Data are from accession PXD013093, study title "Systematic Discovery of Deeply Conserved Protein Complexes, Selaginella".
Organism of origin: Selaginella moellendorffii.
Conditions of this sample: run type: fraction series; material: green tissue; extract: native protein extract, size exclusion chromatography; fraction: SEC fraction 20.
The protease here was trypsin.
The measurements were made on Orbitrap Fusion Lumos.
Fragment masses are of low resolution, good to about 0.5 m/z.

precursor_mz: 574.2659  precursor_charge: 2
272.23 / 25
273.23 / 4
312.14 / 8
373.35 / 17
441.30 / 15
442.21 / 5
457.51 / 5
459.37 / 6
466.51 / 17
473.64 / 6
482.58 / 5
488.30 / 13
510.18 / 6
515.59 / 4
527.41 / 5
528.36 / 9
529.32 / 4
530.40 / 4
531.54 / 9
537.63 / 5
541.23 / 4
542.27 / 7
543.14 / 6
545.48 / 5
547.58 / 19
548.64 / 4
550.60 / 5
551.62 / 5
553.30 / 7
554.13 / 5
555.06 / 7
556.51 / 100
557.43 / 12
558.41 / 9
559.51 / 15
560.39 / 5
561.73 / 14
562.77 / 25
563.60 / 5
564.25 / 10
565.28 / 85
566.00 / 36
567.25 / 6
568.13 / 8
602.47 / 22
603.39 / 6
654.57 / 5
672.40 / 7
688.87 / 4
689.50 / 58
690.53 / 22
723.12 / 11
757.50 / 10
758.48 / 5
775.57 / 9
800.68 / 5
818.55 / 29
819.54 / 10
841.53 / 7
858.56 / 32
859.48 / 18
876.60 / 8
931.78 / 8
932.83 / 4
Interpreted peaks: 272.23 [y2 +PR] | 373.35 [y3 +T] | 488.30 [y4 +D] | 602.47 [y5 +N] | 689.50 [y6 +S] | 818.55 [y7 +E] | 466.51 [y8^2 +L] | 459.37 [b4] | 775.57 [b7 +SND] | 876.60 [b8 +T] | 672.40 [y6-NH3] | 441.30 [b4-H2O] | 528.36 [b5-H2O] | 757.50 [b7-H2O] | 858.56 [b8-H2O] | 565.28 [precursor-H2O^2] | 442.21 [b4-H2O iso1] | 603.39 [y5 iso1] | 690.53 [y6 iso1] | 819.54 [y7 iso1]
Possible identities:
1. ESLESNDTPR, 0.99
Modified residues: none
Formula: C45H74N14O21
Theoretical neutral mass: 1146.5153 Da
Precursor mass error: +1.7 ppm
Bonds covered: 7 of 9
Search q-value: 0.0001